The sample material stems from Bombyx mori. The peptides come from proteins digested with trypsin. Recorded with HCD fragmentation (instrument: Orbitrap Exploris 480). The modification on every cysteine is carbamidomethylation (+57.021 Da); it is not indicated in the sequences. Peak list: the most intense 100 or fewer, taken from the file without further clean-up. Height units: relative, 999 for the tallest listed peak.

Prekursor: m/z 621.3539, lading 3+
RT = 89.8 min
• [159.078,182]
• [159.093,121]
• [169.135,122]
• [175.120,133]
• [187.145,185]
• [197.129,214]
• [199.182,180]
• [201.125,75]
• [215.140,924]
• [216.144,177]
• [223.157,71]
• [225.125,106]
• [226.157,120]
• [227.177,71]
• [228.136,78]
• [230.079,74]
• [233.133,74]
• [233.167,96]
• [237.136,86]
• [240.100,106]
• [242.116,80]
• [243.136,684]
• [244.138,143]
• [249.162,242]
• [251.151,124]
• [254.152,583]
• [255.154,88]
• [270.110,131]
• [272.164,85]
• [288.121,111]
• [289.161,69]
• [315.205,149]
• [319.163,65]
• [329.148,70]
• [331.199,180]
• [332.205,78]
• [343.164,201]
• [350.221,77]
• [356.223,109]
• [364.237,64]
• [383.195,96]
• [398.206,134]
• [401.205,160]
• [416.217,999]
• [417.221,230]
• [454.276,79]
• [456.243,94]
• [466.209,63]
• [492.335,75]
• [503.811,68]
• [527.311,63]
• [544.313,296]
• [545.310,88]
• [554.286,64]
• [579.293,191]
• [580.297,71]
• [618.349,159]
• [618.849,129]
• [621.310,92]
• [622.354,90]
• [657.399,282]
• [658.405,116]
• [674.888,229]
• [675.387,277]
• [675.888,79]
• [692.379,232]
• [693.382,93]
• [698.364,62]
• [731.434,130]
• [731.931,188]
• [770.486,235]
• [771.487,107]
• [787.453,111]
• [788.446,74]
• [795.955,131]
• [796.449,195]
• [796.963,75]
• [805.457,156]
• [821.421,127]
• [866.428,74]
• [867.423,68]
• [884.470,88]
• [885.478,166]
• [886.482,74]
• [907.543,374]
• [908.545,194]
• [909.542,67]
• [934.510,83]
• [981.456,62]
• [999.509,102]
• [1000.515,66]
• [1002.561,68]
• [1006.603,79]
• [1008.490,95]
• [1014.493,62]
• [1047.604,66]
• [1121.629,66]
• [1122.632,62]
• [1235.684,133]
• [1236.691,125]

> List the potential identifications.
{"GTIEIINDVHILKPGDK": "near certain, 99%"}

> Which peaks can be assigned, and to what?
- y4, 416.217
- b3-H2O, 254.152
- y8, 907.543
- y5, 544.313
- y6, 657.399
- y12++ isotope, 675.387
- y7, 770.486
- y4 isotope, 417.221
- y12++, 674.888
- int(IND), 343.164
- y8 isotope, 908.545
- y13++ isotope, 731.931
- b2, 159.078
- b4, 401.205
- y11++, 618.349
- y4-H2O, 398.206
- y11, 1235.684
- int(PGD), 270.110
- y14++, 795.955
- y13++, 731.434
- y11++ isotope, 618.849
- y11 isotope, 1236.691
- y6 isotope, 658.405
- int(IEI), 356.223
- y7 isotope, 771.487
- b4-H2O, 383.195
- b3-H2O isotope, 255.154
- b3, 272.164
- y9, 1006.603
- y8++, 454.276
- y12++ 2nd isotope, 675.888
- int(VHI), 350.221
- int(HILK), 492.335
- int(NDV), 329.148
- y9++, 503.811
- y8 2nd isotope, 909.542
- y10, 1121.629
- y3, 319.163
- int(HIL), 364.237
- int(NDVH), 466.209
- y10 isotope, 1122.632

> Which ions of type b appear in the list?
b2, b3 and b4.